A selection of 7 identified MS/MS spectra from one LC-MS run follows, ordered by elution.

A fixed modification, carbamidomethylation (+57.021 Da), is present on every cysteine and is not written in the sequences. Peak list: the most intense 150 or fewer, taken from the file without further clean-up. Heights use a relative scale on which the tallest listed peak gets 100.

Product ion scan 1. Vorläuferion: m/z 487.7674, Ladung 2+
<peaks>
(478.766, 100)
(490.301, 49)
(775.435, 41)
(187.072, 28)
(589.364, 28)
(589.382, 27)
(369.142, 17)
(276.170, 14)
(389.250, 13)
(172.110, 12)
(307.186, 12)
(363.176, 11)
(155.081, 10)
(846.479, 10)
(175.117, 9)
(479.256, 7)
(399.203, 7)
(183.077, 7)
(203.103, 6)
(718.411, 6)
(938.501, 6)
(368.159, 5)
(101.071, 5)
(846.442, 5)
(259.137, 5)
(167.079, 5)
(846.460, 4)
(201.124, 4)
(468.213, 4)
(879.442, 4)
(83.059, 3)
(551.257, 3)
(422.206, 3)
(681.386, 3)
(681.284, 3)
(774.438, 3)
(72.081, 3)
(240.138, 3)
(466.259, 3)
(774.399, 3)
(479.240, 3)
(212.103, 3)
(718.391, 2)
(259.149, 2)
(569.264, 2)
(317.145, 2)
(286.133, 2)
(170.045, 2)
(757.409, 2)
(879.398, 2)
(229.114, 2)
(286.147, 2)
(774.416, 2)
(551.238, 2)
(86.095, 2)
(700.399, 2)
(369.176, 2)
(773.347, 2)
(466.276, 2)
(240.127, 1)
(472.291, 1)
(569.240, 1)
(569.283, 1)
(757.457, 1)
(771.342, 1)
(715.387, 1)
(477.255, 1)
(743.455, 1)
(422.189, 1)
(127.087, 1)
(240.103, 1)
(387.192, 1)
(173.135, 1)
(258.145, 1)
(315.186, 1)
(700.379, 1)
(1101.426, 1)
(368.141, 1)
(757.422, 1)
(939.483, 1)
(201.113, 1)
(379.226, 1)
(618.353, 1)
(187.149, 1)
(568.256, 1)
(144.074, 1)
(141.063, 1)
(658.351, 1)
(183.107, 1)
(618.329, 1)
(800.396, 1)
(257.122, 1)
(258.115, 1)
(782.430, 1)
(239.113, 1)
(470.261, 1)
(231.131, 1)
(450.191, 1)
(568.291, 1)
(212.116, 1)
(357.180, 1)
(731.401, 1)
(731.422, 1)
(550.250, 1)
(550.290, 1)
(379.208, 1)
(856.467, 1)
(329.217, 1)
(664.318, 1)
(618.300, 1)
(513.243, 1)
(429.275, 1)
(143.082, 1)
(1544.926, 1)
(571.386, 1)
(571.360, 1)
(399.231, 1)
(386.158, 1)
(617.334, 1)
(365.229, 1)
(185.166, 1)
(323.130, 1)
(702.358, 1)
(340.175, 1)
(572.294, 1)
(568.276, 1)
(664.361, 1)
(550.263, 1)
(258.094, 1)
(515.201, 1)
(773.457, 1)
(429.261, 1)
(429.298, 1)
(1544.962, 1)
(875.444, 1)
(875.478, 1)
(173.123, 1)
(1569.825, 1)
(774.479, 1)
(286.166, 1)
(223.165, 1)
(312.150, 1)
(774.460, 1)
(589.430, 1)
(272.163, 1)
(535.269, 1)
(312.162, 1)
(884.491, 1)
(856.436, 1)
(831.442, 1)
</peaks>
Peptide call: QAGEVTITR
Match confidence: 99%
Modified residues: none
Precursor error: +1.0 ppm
Share of listed intensity explained: 61%
Measured neutral mass: 973.520 Da
Fragment annotation:
* 72.081 = Imm-V
* 86.095 = Imm-L/I
* 101.071 = a1
* 172.110 = a2
* 175.117 = y1
* 183.077 = b2-NH3
* 187.072 = internal GE
* 201.124 = internal VT
* 239.113 = b3-H2O
* 257.122 = b3
* 259.137 = y2-NH3
* 276.170 = y2
* 357.180 = internal AGEV
* 368.159 = b4-H2O
* 369.142 = b4-NH3
* 379.208 = y7-H2O++
* 389.250 = y3
* 468.213 = b5-NH3
* 472.291 = y4-H2O
* 478.766 = parent-H2O++
* 479.256 = parent-NH3++
* 490.301 = y4
* 568.276 = b6-H2O
* 569.264 = b6-NH3
* 571.360 = y5-H2O
* 589.364 = y5
* 700.399 = y6-H2O
* 718.411 = y6
* 757.422 = y7-H2O
* 775.435 = y7
* 846.460 = y8

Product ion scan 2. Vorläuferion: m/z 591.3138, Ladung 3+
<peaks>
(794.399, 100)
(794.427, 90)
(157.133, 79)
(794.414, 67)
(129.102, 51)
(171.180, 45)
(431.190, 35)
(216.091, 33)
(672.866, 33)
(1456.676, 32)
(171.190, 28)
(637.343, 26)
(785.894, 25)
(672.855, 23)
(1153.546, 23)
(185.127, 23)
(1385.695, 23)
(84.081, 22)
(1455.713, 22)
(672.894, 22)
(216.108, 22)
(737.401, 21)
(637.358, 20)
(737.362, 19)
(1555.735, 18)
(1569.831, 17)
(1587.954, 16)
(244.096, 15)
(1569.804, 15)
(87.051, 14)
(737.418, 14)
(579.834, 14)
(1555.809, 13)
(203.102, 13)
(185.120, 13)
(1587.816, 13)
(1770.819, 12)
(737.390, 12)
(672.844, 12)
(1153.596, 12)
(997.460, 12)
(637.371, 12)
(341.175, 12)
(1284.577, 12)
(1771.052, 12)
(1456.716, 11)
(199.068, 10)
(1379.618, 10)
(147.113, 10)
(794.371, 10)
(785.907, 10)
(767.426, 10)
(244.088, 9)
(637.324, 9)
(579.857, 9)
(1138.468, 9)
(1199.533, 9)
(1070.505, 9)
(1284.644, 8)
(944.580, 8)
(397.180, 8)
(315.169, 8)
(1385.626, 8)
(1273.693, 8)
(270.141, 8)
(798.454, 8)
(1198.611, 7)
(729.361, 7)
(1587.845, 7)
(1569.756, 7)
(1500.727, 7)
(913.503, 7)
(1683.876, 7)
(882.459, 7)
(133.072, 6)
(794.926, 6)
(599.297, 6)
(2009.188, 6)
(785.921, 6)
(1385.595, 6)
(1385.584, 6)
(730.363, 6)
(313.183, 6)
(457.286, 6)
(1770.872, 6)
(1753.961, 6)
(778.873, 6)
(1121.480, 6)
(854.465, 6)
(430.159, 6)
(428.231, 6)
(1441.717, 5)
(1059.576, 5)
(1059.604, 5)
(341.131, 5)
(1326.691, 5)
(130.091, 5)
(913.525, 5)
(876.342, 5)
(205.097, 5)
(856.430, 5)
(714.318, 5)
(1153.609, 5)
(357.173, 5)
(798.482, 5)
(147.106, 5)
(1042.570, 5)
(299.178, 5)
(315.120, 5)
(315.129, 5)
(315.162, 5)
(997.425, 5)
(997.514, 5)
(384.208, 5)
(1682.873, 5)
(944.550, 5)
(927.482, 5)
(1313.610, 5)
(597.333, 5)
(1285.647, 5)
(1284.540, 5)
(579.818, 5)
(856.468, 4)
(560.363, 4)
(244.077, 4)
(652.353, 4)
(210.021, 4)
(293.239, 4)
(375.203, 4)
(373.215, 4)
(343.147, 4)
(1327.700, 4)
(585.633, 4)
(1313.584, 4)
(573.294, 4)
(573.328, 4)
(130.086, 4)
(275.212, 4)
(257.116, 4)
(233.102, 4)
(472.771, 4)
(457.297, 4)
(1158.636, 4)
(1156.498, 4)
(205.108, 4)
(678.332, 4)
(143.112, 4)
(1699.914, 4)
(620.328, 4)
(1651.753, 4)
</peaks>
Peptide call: ALNEADVDNNRATLKK
Match confidence: 99%
Modified residues: none
Precursor error: -1.6 ppm
Share of listed intensity explained: 26%
Source protein: Small ribosomal subunit protein uS9 (rpsI, A0A927GNM4)
Measured neutral mass: 1770.920 Da
Fragment annotation:
* 84.081 = Imm-K-NH3
* 129.102 = y1-H2O
* 130.086 = y1-NH3
* 147.113 = y1
* 157.133 = a2
* 185.127 = b2
* 275.212 = y2
* 299.178 = b3
* 315.129 = internal NEA
* 430.159 = internal NEAD
* 579.834 = y10++
* 585.633 = parent-NH3+++
* 637.343 = y11++
* 672.866 = y12++
* 737.390 = y13++
* 785.894 = y14-NH3++
* 794.414 = y14++
* 944.580 = y8
* 1042.570 = y9-NH3
* 1059.604 = y9
* 1273.693 = y11
* 1326.691 = y12-H2O
* 1327.700 = y12-H2O M+1
* 1569.804 = y14-H2O
* 1587.816 = y14
* 1682.873 = y15-H2O
* 1683.876 = y15-NH3

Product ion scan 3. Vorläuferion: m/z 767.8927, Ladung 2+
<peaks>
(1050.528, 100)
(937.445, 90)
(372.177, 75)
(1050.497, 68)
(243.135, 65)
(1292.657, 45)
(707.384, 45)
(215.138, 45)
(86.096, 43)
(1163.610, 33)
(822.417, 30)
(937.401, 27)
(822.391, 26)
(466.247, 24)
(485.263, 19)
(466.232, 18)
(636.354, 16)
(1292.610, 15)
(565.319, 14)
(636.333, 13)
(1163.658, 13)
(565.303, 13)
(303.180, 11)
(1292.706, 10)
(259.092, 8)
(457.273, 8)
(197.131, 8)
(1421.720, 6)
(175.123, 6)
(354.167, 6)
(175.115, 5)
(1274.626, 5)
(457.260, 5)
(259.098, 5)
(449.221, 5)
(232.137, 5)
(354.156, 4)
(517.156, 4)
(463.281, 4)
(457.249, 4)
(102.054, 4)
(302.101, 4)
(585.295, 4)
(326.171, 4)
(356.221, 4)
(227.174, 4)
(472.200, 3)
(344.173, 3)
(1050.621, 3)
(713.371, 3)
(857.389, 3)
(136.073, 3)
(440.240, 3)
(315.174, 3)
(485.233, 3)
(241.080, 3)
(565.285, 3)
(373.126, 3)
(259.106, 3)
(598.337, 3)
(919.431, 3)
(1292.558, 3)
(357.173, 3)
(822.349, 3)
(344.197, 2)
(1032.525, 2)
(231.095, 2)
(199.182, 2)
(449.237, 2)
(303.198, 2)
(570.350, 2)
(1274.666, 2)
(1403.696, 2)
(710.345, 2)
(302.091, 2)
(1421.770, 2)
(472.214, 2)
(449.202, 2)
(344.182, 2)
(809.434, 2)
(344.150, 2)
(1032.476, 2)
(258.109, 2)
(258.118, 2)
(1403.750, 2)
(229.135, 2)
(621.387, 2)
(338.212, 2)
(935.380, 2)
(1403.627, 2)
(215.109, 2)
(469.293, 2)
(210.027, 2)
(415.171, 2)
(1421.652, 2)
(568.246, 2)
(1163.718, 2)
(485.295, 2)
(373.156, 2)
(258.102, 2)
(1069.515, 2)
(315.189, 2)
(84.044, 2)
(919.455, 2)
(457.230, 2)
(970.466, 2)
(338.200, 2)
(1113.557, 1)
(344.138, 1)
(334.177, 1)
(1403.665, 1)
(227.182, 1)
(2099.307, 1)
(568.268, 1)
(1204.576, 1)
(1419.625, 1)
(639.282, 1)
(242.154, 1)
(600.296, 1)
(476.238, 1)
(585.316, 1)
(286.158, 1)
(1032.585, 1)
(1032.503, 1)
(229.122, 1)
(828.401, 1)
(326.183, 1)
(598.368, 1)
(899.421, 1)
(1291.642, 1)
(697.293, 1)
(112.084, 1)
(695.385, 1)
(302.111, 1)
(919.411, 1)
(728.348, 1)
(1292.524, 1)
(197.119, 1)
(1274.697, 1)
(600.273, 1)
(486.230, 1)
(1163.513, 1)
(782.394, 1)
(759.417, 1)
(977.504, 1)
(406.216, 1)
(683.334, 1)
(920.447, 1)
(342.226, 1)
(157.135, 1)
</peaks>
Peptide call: IEEILDDAAVYAGR
Match confidence: 99%
Modified residues: none
Precursor error: +2.2 ppm
Share of listed intensity explained: 64%
Source protein: Enolase (eno, A0A423V6L4)
Measured neutral mass: 1533.771 Da
Fragment annotation:
* 84.044 = Imm-E-H2O
* 86.096 = Imm-L/I
* 102.054 = Imm-E
* 136.073 = Imm-Y
* 175.123 = y1
* 215.138 = a2
* 232.137 = y2
* 243.135 = b2
* 258.109 = internal DAA
* 259.092 = internal EE
* 286.158 = y3-NH3
* 302.101 = internal DDA
* 303.180 = y3
* 334.177 = internal AVY
* 338.212 = internal EIL-H2O
* 344.182 = a3
* 354.167 = b3-H2O
* 356.221 = internal EIL
* 372.177 = b3
* 449.221 = y4-NH3
* 457.230 = internal ILDD
* 466.247 = y4
* 485.263 = b4
* 565.303 = y5
* 570.350 = a5
* 598.337 = b5
* 636.354 = y6
* 707.384 = y7
* 713.371 = b6
* 822.417 = y8
* 828.401 = b7
* 919.431 = y9-H2O
* 937.445 = y9
* 970.466 = b9
* 1032.525 = y10-H2O
* 1050.528 = y10
* 1163.610 = y11
* 1274.626 = y12-H2O
* 1292.657 = y12
* 1403.696 = y13-H2O
* 1421.720 = y13

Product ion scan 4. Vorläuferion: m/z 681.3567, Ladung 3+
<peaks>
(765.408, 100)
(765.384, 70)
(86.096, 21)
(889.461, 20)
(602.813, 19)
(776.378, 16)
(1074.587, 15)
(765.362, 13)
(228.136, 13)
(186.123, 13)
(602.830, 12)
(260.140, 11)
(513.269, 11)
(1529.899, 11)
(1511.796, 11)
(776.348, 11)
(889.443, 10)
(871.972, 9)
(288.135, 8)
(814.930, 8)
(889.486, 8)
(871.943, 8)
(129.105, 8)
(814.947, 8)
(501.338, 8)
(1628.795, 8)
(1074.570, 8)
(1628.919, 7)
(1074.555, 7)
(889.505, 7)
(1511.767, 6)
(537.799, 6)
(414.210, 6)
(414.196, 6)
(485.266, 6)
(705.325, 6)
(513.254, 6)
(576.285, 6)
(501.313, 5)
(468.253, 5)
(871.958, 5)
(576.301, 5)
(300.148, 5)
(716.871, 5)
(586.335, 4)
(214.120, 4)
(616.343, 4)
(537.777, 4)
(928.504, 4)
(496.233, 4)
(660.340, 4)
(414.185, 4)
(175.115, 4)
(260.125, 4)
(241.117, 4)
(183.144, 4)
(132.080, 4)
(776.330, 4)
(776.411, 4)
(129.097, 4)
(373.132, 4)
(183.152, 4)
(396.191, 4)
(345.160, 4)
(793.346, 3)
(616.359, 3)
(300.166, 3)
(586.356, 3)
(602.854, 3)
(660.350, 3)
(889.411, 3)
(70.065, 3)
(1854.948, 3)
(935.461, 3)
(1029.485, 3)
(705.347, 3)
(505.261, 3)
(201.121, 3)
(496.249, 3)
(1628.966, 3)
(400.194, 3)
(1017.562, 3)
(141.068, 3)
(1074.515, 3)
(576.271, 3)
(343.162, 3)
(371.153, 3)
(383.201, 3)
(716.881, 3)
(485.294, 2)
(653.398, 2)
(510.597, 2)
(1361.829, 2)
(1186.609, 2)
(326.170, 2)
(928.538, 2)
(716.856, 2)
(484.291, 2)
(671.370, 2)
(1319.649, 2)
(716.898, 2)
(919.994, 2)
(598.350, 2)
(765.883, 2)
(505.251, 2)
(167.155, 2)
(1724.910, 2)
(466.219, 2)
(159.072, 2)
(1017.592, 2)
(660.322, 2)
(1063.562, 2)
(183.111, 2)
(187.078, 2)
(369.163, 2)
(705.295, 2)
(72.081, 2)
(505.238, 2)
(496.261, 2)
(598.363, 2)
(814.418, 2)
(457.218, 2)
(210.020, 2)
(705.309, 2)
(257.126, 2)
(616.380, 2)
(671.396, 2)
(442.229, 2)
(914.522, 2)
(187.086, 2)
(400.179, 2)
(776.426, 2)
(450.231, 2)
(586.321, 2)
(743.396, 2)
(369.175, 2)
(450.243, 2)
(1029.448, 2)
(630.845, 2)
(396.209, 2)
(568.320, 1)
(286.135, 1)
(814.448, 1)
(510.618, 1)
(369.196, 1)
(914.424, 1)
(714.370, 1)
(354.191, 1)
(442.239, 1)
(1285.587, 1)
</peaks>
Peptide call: ADLNVPLDGTTITDDGRIR
Match confidence: 90%
Modified residues: none
Precursor error: +2.1 ppm
Share of listed intensity explained: 29%
Source protein: Phosphoglycerate kinase (pgk, A0ABN8V585)
Measured neutral mass: 2041.048 Da
Fragment annotation:
* 70.065 = Imm-P
* 72.081 = Imm-V
* 86.096 = Imm-L/I
* 260.125 = internal GTT
* 300.166 = y5-NH3++
* 326.170 = internal PLD
* 343.162 = internal DLN
* 396.191 = b4-H2O
* 414.196 = b4
* 442.229 = internal DLNV
* 442.239 = internal DGRI
* 484.291 = y4-NH3
* 496.233 = b5-NH3
* 513.269 = b5
* 598.350 = y5-H2O
* 602.813 = y11++
* 616.359 = y5
* 660.340 = y12++
* 716.871 = y13++
* 765.408 = y14++
* 814.418 = y7-H2O
* 814.930 = y15++
* 871.958 = y16++
* 919.994 = y17-NH3++
* 928.504 = y17++
* 1186.609 = y11-H2O
* 1319.649 = y12
* 1511.767 = y14-H2O
* 1724.910 = y16-H2O
Looks chimeric with: TWGKLAEAGMAAR/2 at m/z 681.36, with b2 288.135, b5 586.335, y8 776.378, y9 889.461, y11 1074.570

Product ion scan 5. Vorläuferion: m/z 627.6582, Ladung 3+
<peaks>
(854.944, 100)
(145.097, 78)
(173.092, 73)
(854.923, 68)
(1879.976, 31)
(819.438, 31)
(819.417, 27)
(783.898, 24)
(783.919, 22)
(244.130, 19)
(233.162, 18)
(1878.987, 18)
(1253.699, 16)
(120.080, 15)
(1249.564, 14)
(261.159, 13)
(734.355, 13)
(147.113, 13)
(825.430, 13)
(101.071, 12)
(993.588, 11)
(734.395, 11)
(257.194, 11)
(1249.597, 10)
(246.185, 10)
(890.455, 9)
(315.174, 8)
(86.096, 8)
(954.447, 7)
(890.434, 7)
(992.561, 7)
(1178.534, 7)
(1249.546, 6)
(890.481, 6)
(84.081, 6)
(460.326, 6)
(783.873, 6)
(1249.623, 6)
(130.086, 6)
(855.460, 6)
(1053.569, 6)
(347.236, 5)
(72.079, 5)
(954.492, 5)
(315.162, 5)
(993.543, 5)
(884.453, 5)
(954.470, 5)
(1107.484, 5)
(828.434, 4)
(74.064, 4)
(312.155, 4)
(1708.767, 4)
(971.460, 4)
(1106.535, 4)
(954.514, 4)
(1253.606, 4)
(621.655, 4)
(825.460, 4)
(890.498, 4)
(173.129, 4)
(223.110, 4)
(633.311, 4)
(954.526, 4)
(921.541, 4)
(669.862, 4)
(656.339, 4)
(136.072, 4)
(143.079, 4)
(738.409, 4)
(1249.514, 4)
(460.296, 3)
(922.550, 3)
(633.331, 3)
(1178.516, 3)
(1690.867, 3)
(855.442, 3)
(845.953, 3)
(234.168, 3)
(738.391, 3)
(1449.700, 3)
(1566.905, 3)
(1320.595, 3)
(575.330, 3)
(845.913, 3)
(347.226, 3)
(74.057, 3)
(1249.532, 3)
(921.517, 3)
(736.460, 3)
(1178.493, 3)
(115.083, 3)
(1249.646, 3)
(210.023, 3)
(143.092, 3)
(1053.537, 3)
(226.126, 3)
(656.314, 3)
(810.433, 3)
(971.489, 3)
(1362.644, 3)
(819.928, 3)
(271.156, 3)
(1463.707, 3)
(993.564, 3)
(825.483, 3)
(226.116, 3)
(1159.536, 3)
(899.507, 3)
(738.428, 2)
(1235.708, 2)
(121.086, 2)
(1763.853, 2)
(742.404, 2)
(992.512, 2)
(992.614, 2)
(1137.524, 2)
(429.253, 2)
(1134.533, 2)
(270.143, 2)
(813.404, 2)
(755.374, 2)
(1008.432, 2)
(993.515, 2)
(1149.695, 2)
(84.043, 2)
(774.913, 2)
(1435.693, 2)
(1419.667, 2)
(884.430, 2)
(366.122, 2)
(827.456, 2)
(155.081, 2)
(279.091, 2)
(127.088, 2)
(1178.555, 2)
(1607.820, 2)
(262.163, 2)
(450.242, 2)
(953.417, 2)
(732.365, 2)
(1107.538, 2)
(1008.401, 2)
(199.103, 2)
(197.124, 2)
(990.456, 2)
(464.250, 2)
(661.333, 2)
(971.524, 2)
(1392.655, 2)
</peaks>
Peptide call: TAAAVEREVESYDLTVK
Match confidence: 99%
Modified residues: none
Precursor error: +0.0 ppm
Share of listed intensity explained: 43%
Source protein: Peptidase S8 and S53, subtilisin, kexin, sedolisin (SGL43_05262, A0ABM9H3L1)
Measured neutral mass: 1879.953 Da
Fragment annotation:
* 72.079 = Imm-V
* 84.043 = Imm-E-H2O
* 84.081 = Imm-K-NH3
* 86.096 = Imm-L/I
* 115.083 = y2-NH3++
* 130.086 = y1-NH3
* 136.072 = Imm-Y
* 143.079 = internal AA
* 145.097 = a2
* 147.113 = y1
* 155.081 = b2-H2O
* 173.092 = b2
* 226.116 = b3-H2O
* 244.130 = b3
* 246.185 = y2
* 315.162 = b4
* 347.226 = y3
* 464.250 = b9++
* 575.330 = y5
* 621.655 = parent-H2O+++
* 661.333 = y11-NH3++
* 669.862 = y11++
* 734.355 = y12++
* 738.409 = y6
* 783.898 = y13++
* 810.433 = y14-H2O++
* 819.417 = y14++
* 825.430 = y7
* 828.434 = b8
* 854.944 = y15++
* 855.442 = y15++ M+1
* 890.455 = y16++
* 954.470 = y8
* 1053.537 = y9
* 1449.700 = y12-H2O
* 1690.867 = y15-H2O

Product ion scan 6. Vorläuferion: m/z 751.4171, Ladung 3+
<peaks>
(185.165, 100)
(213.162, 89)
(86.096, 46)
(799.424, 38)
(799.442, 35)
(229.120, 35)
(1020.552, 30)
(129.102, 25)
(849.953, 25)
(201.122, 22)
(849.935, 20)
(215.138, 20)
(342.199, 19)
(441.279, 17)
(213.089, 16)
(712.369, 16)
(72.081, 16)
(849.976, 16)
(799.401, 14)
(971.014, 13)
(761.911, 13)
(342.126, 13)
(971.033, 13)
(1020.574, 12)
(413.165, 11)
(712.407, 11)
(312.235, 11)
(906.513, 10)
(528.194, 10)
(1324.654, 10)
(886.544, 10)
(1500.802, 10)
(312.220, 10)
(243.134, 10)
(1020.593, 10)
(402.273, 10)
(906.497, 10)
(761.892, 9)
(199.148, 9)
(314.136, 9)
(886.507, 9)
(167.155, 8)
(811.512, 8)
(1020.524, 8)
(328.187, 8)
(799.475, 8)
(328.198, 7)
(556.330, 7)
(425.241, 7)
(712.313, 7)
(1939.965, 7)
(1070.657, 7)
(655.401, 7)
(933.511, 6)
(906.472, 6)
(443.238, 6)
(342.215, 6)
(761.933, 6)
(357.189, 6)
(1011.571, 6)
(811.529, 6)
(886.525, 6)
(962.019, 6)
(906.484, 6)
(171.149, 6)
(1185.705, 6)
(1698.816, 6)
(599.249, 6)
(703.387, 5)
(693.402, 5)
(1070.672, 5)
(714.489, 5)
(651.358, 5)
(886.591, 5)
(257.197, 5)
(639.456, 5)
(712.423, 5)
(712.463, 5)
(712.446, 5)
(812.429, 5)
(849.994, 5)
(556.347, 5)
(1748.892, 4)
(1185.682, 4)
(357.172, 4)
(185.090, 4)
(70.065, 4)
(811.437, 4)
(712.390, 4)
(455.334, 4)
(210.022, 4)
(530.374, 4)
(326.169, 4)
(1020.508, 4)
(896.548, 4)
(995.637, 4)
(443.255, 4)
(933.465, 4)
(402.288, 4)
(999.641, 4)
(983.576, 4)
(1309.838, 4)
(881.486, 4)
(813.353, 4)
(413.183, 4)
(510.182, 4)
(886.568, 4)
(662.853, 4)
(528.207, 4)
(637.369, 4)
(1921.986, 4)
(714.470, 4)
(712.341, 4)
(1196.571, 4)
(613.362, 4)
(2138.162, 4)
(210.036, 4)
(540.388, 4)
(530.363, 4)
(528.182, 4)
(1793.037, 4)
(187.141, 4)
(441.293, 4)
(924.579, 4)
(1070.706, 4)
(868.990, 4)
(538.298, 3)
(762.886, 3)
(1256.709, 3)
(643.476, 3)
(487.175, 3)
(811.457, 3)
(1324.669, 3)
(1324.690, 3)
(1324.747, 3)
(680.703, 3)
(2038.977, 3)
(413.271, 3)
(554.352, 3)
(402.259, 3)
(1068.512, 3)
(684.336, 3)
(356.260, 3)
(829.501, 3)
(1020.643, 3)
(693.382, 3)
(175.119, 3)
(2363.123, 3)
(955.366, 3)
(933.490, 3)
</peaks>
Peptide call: LVVELTPDEADALGDALKKVVG
Match confidence: 99%
Modified residues: none
Precursor error: -0.7 ppm
Share of listed intensity explained: 39%
Source protein: DUF3117 domain-containing protein (D3105_24550, A0A2U8NLD4)
Measured neutral mass: 2251.229 Da
Fragment annotation:
* 70.065 = Imm-P
* 72.081 = Imm-V
* 86.096 = Imm-L/I
* 185.165 = a2
* 213.162 = b2
* 312.235 = b3
* 314.136 = internal TPD
* 328.187 = internal VVE
* 402.273 = y4
* 441.279 = b4
* 443.255 = internal VELT
* 455.334 = internal KKVV
* 528.194 = internal PDEAD
* 530.374 = y5
* 554.352 = b5
* 655.401 = b6
* 680.703 = y20+++
* 693.382 = y14++
* 714.489 = y7
* 799.424 = y16++
* 811.512 = y8-H2O
* 849.953 = y17++
* 886.544 = y9
* 906.497 = y18++
* 962.019 = y19-H2O++
* 971.014 = y19++
* 999.641 = y10
* 1020.552 = y20++
* 1070.657 = y11
* 1185.682 = y12
* 1256.709 = y13
* 1500.802 = y15

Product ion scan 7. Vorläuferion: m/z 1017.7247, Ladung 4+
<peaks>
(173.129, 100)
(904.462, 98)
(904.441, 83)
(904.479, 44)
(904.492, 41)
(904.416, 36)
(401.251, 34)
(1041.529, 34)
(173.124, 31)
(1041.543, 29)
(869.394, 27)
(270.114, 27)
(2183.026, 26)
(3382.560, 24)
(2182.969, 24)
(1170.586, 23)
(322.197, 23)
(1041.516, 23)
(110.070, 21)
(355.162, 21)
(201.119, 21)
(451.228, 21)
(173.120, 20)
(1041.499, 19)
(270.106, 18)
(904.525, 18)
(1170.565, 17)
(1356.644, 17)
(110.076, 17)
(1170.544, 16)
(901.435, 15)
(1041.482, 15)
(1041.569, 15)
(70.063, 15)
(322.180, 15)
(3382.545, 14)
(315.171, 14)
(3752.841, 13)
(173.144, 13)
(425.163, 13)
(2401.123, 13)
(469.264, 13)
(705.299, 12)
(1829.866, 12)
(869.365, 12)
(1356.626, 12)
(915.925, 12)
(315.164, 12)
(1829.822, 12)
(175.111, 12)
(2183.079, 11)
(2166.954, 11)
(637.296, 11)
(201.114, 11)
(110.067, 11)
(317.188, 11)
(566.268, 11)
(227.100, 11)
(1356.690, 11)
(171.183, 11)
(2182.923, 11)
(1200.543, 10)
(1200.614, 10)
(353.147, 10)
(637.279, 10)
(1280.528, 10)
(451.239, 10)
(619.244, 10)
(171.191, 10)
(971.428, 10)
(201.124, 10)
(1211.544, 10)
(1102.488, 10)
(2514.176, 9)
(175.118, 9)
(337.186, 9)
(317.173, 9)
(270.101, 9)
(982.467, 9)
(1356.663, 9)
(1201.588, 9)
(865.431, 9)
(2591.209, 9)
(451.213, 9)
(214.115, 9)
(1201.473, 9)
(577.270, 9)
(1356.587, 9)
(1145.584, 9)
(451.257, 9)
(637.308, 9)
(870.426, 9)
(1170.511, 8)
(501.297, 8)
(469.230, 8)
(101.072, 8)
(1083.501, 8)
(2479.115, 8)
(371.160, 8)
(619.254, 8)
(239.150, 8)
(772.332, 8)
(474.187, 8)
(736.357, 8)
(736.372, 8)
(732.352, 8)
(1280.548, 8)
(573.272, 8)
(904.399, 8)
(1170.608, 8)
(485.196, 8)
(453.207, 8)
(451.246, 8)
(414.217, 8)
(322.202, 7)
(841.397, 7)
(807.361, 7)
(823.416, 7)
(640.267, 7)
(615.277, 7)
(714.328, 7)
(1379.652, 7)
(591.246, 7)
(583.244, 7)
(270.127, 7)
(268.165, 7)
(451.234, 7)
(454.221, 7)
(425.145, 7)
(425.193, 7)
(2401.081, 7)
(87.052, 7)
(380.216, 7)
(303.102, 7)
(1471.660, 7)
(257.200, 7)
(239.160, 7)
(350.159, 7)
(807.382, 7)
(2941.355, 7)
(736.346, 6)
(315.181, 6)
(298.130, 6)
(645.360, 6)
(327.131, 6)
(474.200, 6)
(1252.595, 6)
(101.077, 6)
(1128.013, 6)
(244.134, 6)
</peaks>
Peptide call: TVNPDGTPGDWYLHLFAPEQPDFNWEHPAVADEFR
Match confidence: 90%
Modified residues: none
Precursor error: +3.6 ppm
Share of listed intensity explained: 24%
Measured neutral mass: 4066.870 Da
Fragment annotation:
* 70.063 = Imm-P
* 101.072 = Imm-Q
* 110.070 = Imm-H
* 173.129 = a2
* 175.118 = y1
* 201.124 = b2
* 268.165 = internal PAV
* 270.106 = internal PDG
* 315.164 = b3
* 327.131 = internal NPD
* 355.162 = internal PEQ
* 451.228 = y3
* 474.200 = internal PDFN
* 566.268 = y4
* 577.270 = y10-NH3++
* 619.254 = internal PGDWY
* 637.296 = y5
* 736.357 = y6
* 904.462 = y8
* 982.467 = b18-H2O++
* 1041.516 = y9
* 1083.501 = y18-H2O++
* 1128.013 = y19++
* 1170.544 = y10
* 1356.626 = y11
* 1829.822 = y15
* 2166.954 = y18-NH3

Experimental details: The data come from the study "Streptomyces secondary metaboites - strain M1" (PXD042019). Sampled organism(s): Streptomyces globisporus. Mycelium sonicated in ammonium bicarbonate, TCA/acetone precipitation, reduction, alkylation, trypsin/Lys-C digestion; microflow C18 LC (90 min gradient) on TripleTOF 5600, positive ESI, data-dependent acquisition. Recorded for this sample: strain: M1 (rhizosphere isolate); material: mycelium (intracellular proteins); time: 3 days; extract: tryptic/Lys-C peptides of TCA-precipitated protein. Cleavage enzyme: trypsin. The peptides were measured on TripleTOF 5600.